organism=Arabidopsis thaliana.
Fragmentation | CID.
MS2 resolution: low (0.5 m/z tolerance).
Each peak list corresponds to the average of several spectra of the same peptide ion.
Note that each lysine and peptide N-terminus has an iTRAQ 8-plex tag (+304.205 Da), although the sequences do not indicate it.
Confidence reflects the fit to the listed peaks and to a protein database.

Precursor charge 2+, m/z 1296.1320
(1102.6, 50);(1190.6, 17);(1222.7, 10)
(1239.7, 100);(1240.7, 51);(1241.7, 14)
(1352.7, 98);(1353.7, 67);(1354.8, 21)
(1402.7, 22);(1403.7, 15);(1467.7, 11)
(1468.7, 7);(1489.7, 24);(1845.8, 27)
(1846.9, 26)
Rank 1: VVNEGGYTDYSPIEYNPDVR
Certainty: fairly high, 90%
Formula: C108[13C]7H171N28[15N]O39
Share of listed intensity explained: 91%
Bonds covered: 5 of 19
Peak identities:
(1102.6, 50) y(9);(1190.6, 17) none;(1222.7, 10) b(9)-NH3
(1239.7, 100) b(9);(1240.7, 51) b(9) M+1;(1241.7, 14) none
(1352.7, 98) y(11);(1353.7, 67) y(11) M+1;(1354.8, 21) none
(1402.7, 22) b(10);(1403.7, 15) b(10) M+1;(1467.7, 11) y(12)
(1468.7, 7) y(12) M+1;(1489.7, 24) b(11);(1845.8, 27) y(16)
(1846.9, 26) y(16) M+1